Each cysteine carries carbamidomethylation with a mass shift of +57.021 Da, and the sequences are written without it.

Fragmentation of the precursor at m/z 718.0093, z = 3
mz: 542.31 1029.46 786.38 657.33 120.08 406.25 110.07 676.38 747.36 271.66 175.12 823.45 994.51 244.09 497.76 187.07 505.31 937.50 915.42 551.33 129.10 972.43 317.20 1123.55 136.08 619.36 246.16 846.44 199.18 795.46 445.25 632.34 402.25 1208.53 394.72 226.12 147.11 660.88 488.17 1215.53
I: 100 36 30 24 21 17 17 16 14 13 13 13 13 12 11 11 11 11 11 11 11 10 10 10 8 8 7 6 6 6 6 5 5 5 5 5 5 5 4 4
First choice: [Acetyl]-ILHVNGFNGEGGEEDPQAAR
Certainty: 99%
Not ruled out: none
PTMs: acetylation on the N-terminus
Precursor mass error: +3.7 ppm
Share of listed intensity explained: 83%
From protein: Guanine nucleotide-binding protein G(s) subunit alpha isoforms short (GNAS, P63092)
Protein's organism: Homo sapiens
Stretches of unproven order: I1-H3
Fragment annotation: 175.12 y1+ +R | 246.16 y2+ +A | 317.20 y3+ +A | 445.25 y4+ +Q | 542.31 y5+ +P | 271.66 y5++ | 657.33 y6+ +D | 786.38 y7+ +E | 915.42 y8+ +E | 972.43 y9+ +G | 1029.46 y10+ +G | 1215.53 y12+ +GE | 406.25 b3+ +[Acetyl]-ILH | 505.31 b4+ +V | 619.36 b5+ +N | 676.38 b6+ +G | 823.45 b7+ +F | 937.50 b8+ +N | 994.51 b9+ +G | 497.76 b9++ | 1123.55 b10+ +E | 795.46 a7+ | 187.07 GE internal | 226.12 PQ internal | 244.09 GEG internal | 110.07 imm(H) | 120.08 imm(F)

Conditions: Taxon: Homo sapiens. Proteins were digested with trypsin. Fragmentation mode: HCD.